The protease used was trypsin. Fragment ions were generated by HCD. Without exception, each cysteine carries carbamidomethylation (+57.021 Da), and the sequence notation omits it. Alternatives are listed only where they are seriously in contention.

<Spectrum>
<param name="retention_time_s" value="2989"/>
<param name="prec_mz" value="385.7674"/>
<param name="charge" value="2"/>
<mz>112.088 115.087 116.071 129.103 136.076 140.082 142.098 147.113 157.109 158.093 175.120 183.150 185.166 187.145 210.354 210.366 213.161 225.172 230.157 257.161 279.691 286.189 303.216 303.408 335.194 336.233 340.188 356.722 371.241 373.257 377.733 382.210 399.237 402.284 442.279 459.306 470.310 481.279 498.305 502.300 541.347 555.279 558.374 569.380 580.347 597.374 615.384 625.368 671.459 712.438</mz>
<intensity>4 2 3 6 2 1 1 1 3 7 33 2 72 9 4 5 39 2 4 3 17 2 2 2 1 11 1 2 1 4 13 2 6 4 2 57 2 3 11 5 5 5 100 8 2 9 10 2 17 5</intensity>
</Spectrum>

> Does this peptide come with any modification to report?
No modification to report.

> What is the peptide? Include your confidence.
VLVGVKR [near certain]

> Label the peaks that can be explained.
175.120: y1 | 303.216: y2 | 402.284: y3 | 459.306: y4 | 230.157: y4^2 | 558.374: y5 | 279.691: y5^2 | 671.459: y6 | 336.233: y6^2 | 213.161: b2 | 157.109: y1-18 | 158.093: y1-17 | 286.189: y2-17 | 442.279: y4-17 | 541.347: y5-17 | 185.166: a2 | 112.088: imm R-17

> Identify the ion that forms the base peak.
m/z 558.374: y5, the last 5 residues (VGVKR), charge 1+.

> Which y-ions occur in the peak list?
y1, y2, y3, y4, y5 and y6.

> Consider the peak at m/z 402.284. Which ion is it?
m/z 402.284, ion y3, the last 3 residues (VKR), charge 1+.